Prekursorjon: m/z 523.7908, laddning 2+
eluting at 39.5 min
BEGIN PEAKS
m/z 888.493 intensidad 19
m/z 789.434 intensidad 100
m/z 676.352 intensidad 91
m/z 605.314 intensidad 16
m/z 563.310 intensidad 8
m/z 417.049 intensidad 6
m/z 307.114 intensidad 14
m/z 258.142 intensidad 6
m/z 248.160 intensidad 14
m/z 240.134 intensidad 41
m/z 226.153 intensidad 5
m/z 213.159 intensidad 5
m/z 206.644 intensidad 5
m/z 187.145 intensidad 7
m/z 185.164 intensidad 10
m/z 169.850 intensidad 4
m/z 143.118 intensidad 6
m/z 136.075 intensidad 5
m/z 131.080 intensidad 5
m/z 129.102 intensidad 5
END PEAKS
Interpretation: GTVLAELDTK (confidence 0.99)
Modifications: none | Formula: C45H79N11O17 | Mass error: +1.4 ppm | Matched intensity: 84% | Bonds covered: 5 of 9 | Species: Drosophila melanogaster | Residues whose order the peaks leave open: G1-T2, E6-D8, T9-K10
Assigned peaks:
ion	m/z
y2	248.16
y5	605.31
y6	676.35
y7	789.43
y8	888.49
b3	258.14
y1-H2O	129.10
b3-H2O	240.13
a2	131.08
int(VL-CO)	185.16
int(VL)	213.16

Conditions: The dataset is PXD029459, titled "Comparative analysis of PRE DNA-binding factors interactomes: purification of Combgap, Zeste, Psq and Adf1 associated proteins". The sample was prepared from Drosophila melanogaster. Conditions of this sample: strain: S2 cells; material: nuclear extract; extract: immunoprecipitation eluate. The peptides result from digestion with trypsin. The instrument in this experiment was Orbitrap Fusion Lumos.